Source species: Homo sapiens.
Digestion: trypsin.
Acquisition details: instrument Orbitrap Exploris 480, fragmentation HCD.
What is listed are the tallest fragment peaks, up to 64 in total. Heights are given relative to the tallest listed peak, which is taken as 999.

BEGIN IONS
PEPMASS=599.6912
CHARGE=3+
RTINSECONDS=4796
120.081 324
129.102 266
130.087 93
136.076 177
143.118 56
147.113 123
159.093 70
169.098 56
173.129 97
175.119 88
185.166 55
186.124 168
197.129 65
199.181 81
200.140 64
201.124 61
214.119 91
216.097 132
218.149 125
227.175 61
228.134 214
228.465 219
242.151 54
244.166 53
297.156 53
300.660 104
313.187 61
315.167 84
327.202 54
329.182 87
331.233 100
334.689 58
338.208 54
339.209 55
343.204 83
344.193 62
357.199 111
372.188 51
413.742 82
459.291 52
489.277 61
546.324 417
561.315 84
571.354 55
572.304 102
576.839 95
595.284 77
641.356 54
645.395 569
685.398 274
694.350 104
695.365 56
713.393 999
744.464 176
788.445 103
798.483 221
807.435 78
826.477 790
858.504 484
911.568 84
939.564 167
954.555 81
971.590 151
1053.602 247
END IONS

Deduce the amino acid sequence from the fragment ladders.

The precursor has m/z 599.6912 and charge 3+, which gives a neutral mass of 1796.052 Da.

y ions, from the C-terminus, starting at water plus a proton (19.018):
y1 147.113: +128.095 = K
y2 218.149: +71.036 = A
y3 331.233: +113.084 = L/I
y4 459.291: +128.058 = Q
y5 546.324: +87.033 = S
y6 645.395: +99.071 = V
y7 744.464: +99.069 = V
y8 858.504: +114.040 = N
y9 971.590: +113.086 = L/I
Subtract the last y ion from the whole peptide (MH+): 825.47 = a gap that this step does not resolve

b series read N-terminus first; origin at a proton (1.007):
b? 713.393: +712.386 = a gap that this step does not resolve
b? 826.477: +113.084 = L/I
b? 939.564: +113.087 = L/I
b? 1053.602: +114.038 = N

Result: <712.386>LLNVVSQLAK, incomplete where a mass is shown. Each L may be isoleucine.

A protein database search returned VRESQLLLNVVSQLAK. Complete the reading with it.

- VRESQL: calculated 712.387, observed 712.386
The peptide's calculated mass is 1796.052 Da.

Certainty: 99%
Fragment ions: 147.11: y1, 218.15: y2, 331.23: y3, 459.29: y4, 546.32: y5, 645.40: y6, 744.46: y7, 858.50: y8, 971.59: y9, 300.66: b5++, 713.39: b6, 357.20: b6++, 826.48: b7, 413.74: b7++, 939.56: b8, 1053.60: b9, 576.84: b10++, 129.10: y1-H2O, 130.09: y1-NH3, 200.14: y2-H2O, 201.12: y2-NH3, 954.56: y9-NH3, 120.08: b2-NH3++, 685.40: a6, 798.48: a7, 911.57: a8, 186.12: internal NV-CO, 199.18: internal LL-CO, 214.12: internal NV, 216.10: internal SQ, 227.18: internal LL, 228.13: internal LN, 242.15: internal QL, 297.16: internal VSQ-H2O, 313.19: internal NVV, 315.17: internal VSQ, 327.20: internal LNV, 329.18: internal SQL